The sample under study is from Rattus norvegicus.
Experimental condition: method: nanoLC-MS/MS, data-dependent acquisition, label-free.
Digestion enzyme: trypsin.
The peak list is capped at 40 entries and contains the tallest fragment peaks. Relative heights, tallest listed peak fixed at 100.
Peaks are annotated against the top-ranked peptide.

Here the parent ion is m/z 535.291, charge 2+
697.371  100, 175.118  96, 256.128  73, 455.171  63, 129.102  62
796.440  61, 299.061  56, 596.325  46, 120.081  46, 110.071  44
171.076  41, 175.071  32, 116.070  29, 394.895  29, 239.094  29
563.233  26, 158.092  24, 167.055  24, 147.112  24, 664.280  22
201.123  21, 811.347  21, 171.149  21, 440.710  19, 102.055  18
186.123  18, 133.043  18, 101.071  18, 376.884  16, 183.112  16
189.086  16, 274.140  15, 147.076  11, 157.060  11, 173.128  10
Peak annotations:
  175.118 y1
  596.325 y5
  697.371 y6
  796.440 y7
  175.071 b2
  274.140 b3
  158.092 y1-NH3
  157.060 b2-H2O
  256.128 b3-H2O
  147.076 a2
  173.128 internal VT-CO
  183.112 internal VT-H2O
  201.123 internal VT
  110.071 immonium H
Interpretation: SSVVTGNLHR (99%)
Explained intensity: 48%
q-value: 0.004
Source protein: Pro-epidermal growth factor (Egf, P07522)
Residues: 176-185
Neutral mass: 1068.567 Da
Residues whose order the peaks leave open: G6-H9